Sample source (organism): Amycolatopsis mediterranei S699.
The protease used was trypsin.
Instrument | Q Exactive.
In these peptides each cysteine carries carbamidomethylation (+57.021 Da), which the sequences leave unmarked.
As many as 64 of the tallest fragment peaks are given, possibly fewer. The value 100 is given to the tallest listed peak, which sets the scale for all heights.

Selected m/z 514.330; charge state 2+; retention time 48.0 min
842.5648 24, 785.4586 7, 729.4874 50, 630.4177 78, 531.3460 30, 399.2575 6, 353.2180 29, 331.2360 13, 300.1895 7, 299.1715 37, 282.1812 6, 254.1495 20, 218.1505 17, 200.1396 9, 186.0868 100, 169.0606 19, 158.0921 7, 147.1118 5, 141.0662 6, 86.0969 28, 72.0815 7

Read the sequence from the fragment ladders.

The neutral mass is 1026.645 Da for the 2+ precursor at m/z 514.330.

The y-ion series, read from the C-terminus, with a start of 19.018 (water plus a proton):
y1 147.1118: +128.0940 = K
y2 218.1505: +71.0387 = A
y3 331.2360: +113.0855 = L/I
y5 531.3460: +200.1100 = tentatively L/I + S, or T + V, order unknown
y6 630.4177: +99.0717 = V
y7 729.4874: +99.0697 = V
y8 842.5648: +113.0774 = L/I
Taking the last y ion from MH+ leaves 185.09 = tentatively A + N, or G + Q, order unknown

Beginning at a proton (1.007), read the b ions from the N-terminus:
b2 186.0868: +185.0795 = tentatively A + N, or G + Q, order unknown
b3 299.1715: +113.0847 = L/I

Result: {185.0795}LVV{200.1100}LAK, incomplete where a mass is shown. Any L could be I.

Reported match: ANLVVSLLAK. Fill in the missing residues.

185.0795 = AN (calculated 185.080)
200.1100 = SL (calculated 200.116)
The peptide's calculated mass is 1026.644 Da.

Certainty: 99%
Peak annotations:
y1 +K: 147.1118
y2 +A: 218.1505
y3 +L: 331.2360
y5 +SL: 531.3460
y6 +V: 630.4177
y7 +V: 729.4874
y8 +L: 842.5648
b2 +AN: 186.0868
b3 +L: 299.1715
y2-H2O: 200.1396
b2-NH3: 169.0606
a2: 158.0921
int. VSL-H2O: 282.1812
int. VSL: 300.1895
int. LVVS: 399.2575
immonium V: 72.0815
immonium L/I: 86.0969